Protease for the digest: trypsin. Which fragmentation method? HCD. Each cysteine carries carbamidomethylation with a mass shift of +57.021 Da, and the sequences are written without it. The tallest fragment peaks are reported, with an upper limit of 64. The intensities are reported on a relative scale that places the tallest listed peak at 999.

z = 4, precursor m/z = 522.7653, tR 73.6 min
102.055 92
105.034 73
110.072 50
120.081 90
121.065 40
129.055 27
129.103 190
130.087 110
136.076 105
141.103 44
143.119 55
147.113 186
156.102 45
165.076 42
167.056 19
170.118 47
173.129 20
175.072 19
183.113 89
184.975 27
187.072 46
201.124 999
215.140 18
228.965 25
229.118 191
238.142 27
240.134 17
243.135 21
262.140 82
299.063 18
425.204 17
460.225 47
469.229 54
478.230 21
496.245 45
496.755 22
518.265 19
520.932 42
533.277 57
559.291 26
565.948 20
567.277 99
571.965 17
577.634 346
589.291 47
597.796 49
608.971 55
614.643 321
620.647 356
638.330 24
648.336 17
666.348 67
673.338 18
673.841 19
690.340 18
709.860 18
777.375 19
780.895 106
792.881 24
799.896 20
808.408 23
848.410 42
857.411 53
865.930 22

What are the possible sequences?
{"DLEGLSQRHEEKVAAYDK": "firm"}

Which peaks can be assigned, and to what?
102.055 imm. E, 110.072 imm. H, 129.103 y1-18, 130.087 y1-17, 136.076 imm. Y, 147.113 y1, 187.072 int EG, 201.124 a2, 215.140 int LE-28, 229.118 b2, 243.135 int LE, 262.140 y2, 425.204 y3, 478.230 y4-18, 496.245 y4, 518.265 prec-18(4+), 520.932 y13(3+), 567.277 y5, 577.634 y15(3+), 620.647 y16(3+), 648.336 y6-18, 666.348 y6, 780.895 y13(2+)